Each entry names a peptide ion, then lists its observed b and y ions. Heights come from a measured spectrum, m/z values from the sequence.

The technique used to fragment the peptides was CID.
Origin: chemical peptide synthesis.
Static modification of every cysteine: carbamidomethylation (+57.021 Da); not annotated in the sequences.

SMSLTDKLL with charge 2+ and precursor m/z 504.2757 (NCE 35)
<peaks>
219.0798 : 24.0 b2
245.1860 : 9.0 y2
306.1118 : 9.0 b3
373.2809 : 17.0 y3
382.1864 : 2.0 b7^2
395.2395 : 5.0 y7^2
419.1959 : 6.0 b4
438.7284 : 25.0 b8^2
460.7597 : 4.0 y8^2
488.3079 : 15.0 y4
520.2435 : 3.0 b5
589.3555 : 37.0 y5
635.2705 : 5.0 b6
702.4396 : 13.0 y6
763.3655 : 21.0 b7
789.4716 : 82.0 y7
876.4495 : 100.0 b8
</peaks>

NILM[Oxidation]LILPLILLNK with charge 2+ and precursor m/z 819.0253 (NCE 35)
<peaks>
261.1557 : 6.0 y2
341.2183 : 10.0 b3
374.2398 : 10.0 y3
487.3239 : 26.0 y4
488.2537 : 16.0 b4
575.4021 : 2.0 y10^2
600.4079 : 15.0 y5
601.3378 : 32.0 b5
648.9198 : 3.0 y11^2
705.4619 : 43.0 y12^2
713.4920 : 7.0 y6
714.4219 : 55.0 b6
762.0038 : 14.0 y13^2
810.5447 : 96.0 y7
827.5059 : 9.0 b7
923.6288 : 100.0 y8
924.5587 : 25.0 b8
1036.7129 : 56.0 y9
1037.6427 : 20.0 b9
1149.7970 : 36.0 y10
1150.7268 : 24.0 b10
1263.8109 : 7.0 b11
1296.8324 : 31.0 y11
1376.8949 : 6.0 b12
1409.9164 : 8.0 y12
1490.9379 : 2.0 b13
</peaks>

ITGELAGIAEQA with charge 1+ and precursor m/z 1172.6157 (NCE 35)
<peaks>
401.2031 : 2.0 b4
514.2871 : 1.0 b5
531.2773 : 2.0 y5
585.3243 : 5.0 b6
588.2988 : 10.0 y6
642.3457 : 31.0 b7
659.3359 : 11.0 y7
755.4298 : 70.0 b8
772.4199 : 10.0 y8
826.4669 : 34.0 b9
901.4625 : 2.0 y9
955.5095 : 59.0 b10
958.4840 : 11.0 y10
1059.5317 : 2.0 y11
1083.5681 : 100.0 b11
</peaks>

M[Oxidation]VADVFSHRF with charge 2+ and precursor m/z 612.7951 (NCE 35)
<peaks>
247.1111 : 21.0 b2
318.1482 : 22.0 b3
322.1874 : 17.0 y2
347.1770 : 1.0 y5^2
396.7112 : 2.0 y6^2
433.1751 : 35.0 b4
454.2247 : 8.0 y7^2
459.2463 : 23.0 y3
489.7432 : 36.0 y8^2
530.2557 : 72.0 b9^2
532.2436 : 17.0 b5
539.2775 : 43.0 y9^2
546.2783 : 55.0 y4
679.3120 : 5.0 b6
693.3467 : 100.0 y5
766.3440 : 3.0 b7
792.4152 : 47.0 y6
903.4029 : 6.0 b8
907.4421 : 45.0 y7
978.4792 : 66.0 y8
1059.5040 : 1.0 b9
1077.5476 : 3.0 y9
</peaks>

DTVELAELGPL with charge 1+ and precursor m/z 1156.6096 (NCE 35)
<peaks>
528.3028 : 2.0 y5
558.2770 : 4.0 b5
599.3399 : 2.0 y6
629.3141 : 4.0 b6
712.4240 : 5.0 y7
758.3567 : 21.0 b7
841.4666 : 3.0 y8
871.4407 : 55.0 b8
928.4622 : 100.0 b9
940.5350 : 2.0 y9
1025.5150 : 14.0 b10
1041.5826 : 3.0 y10
</peaks>

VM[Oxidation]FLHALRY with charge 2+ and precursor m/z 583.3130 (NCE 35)
<peaks>
182.0812 : 7.3 y1
247.1111 : 24.4 b2
261.6554 : 2.4 y4^2
330.1848 : 24.4 y5^2
338.1823 : 29.3 y2
386.7269 : 4.9 y6^2
394.1795 : 39.0 b3
451.2664 : 31.7 y3
460.2610 : 63.4 y7^2
492.7760 : 87.8 b8^2
507.2636 : 17.1 b4
522.3035 : 56.1 y4
533.7787 : 51.2 y8^2
644.3225 : 24.4 b5
659.3624 : 100.0 y5
715.3596 : 14.6 b6
772.4464 : 34.2 y6
828.4437 : 12.2 b7
919.5148 : 75.6 y7
984.5447 : 9.8 b8
</peaks>

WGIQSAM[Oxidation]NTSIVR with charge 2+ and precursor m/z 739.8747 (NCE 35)
<peaks>
244.1080 : 15.9 b2
274.1874 : 14.5 y2
357.1921 : 15.9 b3
387.2714 : 8.7 y3
474.3035 : 26.1 y4
485.2507 : 15.9 b4
497.7529 : 2.9 y9^2
561.7822 : 15.9 y10^2
572.2827 : 5.8 b5
575.3511 : 14.5 y5
618.3243 : 17.4 y11^2
643.3198 : 5.8 b6
646.8350 : 2.9 y12^2
689.3940 : 26.1 y6
790.3552 : 4.3 b7
836.4294 : 42.0 y7
904.3982 : 1.4 b8
907.4666 : 40.6 y8
994.4986 : 100.0 y9
1005.4459 : 5.8 b9
1092.4779 : 2.9 b10
1122.5571 : 43.5 y10
1205.5619 : 5.8 b11
1235.6412 : 2.9 y11
1292.6627 : 5.8 y12
1304.6304 : 15.9 b12
</peaks>

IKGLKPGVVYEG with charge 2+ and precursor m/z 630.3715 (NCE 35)
<peaks>
205.0819 : 2.0 y2
242.1863 : 8.0 b2
299.2078 : 4.0 b3
368.1452 : 11.0 y3
412.2918 : 9.0 b4
446.8026 : 3.0 b9^2
467.2137 : 4.0 y4
481.2713 : 2.0 y9^2
528.3342 : 24.0 b10^2
540.3868 : 26.0 b5
566.2820 : 2.0 y5
573.8295 : 27.0 y11^2
592.8555 : 100.0 b11^2
623.3035 : 1.0 y6
694.4610 : 1.0 b7
720.3563 : 32.0 y7
793.5294 : 21.0 b8
848.4512 : 11.0 y8
892.5978 : 44.0 b9
961.5353 : 3.0 y9
1018.5568 : 72.0 y10
1055.6611 : 17.0 b10
</peaks>